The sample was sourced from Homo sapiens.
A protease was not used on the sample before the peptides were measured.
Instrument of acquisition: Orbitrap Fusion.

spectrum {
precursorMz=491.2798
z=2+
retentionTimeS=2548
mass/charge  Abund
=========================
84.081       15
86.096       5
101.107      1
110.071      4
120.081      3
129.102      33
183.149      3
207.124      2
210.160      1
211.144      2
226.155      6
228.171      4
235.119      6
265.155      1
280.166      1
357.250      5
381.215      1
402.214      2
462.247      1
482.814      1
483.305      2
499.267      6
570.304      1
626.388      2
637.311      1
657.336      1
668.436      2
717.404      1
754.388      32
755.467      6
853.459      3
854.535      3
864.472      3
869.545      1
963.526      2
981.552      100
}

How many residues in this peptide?
It has 9 residues.

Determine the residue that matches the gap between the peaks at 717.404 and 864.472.
The difference is 147.068, which corresponds to phenylalanine (F), residue mass 147.068.

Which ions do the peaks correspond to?
y2 +FV = 265.155, y3 +H = 402.214, y4 +P = 499.267, y5 +A = 570.304, y6 +S = 657.336, y7 +P = 754.388, y8 +V = 853.459, b2 +KV = 228.171, b7 = 717.404, b8 +F = 864.472, b2-H2O = 210.160, b2-NH3 = 211.144, a1 = 101.107, parent = 981.552, internal PSAPHF = 637.311, Imm-K-NH3 = 84.081, Imm-H = 110.071, Imm-F = 120.081

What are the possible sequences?
KVPSAPHFV
Match probability: 0.99

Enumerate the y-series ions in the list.
y2, y3, y4, y5, y6, y7 and y8.

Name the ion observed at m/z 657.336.
Ion y6 is the peak at m/z 657.336: the last 6 residues (SAPHFV), charge 1+.